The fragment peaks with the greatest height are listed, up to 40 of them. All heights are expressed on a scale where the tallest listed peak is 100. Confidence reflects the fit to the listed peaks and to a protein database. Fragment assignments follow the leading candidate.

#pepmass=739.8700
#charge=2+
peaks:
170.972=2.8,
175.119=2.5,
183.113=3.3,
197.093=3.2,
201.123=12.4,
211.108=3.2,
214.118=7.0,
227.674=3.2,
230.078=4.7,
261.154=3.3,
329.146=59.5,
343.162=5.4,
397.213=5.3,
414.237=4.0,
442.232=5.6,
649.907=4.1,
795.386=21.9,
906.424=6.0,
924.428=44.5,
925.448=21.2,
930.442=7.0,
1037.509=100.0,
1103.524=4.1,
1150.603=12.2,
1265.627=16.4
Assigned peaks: y9 at 1037.51, b3 at 329.15, y8 at 924.43, y7 at 795.39, y11 at 1265.63, y10 at 1150.60, b2 at 214.12, y8-H2O at 906.42, b4 at 442.23, int NDI at 343.16, int ND at 230.08, a4 at 414.24, b2-NH3 at 197.09, y1 at 175.12
Peptide: VNDIIETTSETTR (confidence 99%)
Molecular formula: C60H103N17O26
Calculated mass: 1477.7260 Da
Explained intensity: 81%
Bond coverage: 6 of 12
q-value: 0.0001
Source protein: Reticulon-4-interacting protein 1, mitochondrial-like (LOC113493747, A0A7E5VGV2)
Protein positions: 30-42
Taxon: Trichoplusia ni
Measured neutral mass: 1477.725 Da
Stretches of unproven order: V1-N2, T7-T12

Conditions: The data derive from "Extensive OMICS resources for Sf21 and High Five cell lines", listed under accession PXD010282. Species listed for the study: Spodoptera frugiperda and Trichoplusia ni. Sample conditions: strain: High Five; material: cells; extract: tryptic peptides, high pH reversed-phase prefractionated; method: MaxQuant Andromeda peak list, HCD FTMS. Enzymatic digestion was performed using trypsin. Note that fragments of known charge are reported as if singly charged.